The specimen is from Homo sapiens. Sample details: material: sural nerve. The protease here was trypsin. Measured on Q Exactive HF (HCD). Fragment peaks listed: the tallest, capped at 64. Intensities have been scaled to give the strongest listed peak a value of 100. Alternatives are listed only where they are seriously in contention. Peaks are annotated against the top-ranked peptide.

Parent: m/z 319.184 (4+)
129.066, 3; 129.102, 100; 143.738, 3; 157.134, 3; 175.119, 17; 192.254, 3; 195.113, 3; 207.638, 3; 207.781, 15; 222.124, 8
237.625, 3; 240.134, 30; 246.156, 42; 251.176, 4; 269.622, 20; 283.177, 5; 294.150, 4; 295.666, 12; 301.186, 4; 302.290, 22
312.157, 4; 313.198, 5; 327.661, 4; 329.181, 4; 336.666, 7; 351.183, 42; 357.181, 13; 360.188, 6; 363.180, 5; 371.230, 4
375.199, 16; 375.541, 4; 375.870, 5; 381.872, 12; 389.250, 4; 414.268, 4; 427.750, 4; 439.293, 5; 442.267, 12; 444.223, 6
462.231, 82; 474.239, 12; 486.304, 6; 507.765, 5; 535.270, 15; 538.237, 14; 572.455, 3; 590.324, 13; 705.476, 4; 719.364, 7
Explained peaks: 175.119 [y1]; 246.156 [y2]; 375.199 [y3]; 462.231 [y4]; 590.324 [y5]; 295.666 [y5++]; 719.364 [y6]; 360.188 [y6++]; 371.230 [b3]; 442.267 [b4]; 444.223 [y4-H2O]; 351.183 [y6-H2O++]; 507.765 [y9-H2O++]; 414.268 [a4]; 329.181 [internal KEA]
First choice: LKEALEKSEAR
Estimated confidence: almost certain, 99%
Elemental formula: C54H96N16O19 | Monoisotopic mass: 1272.7038 Da | Matched intensity: 43% | Bond coverage: 8 of 10 | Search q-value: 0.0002 | Species: Homo sapiens | Residues whose order the peaks leave open: L1-E3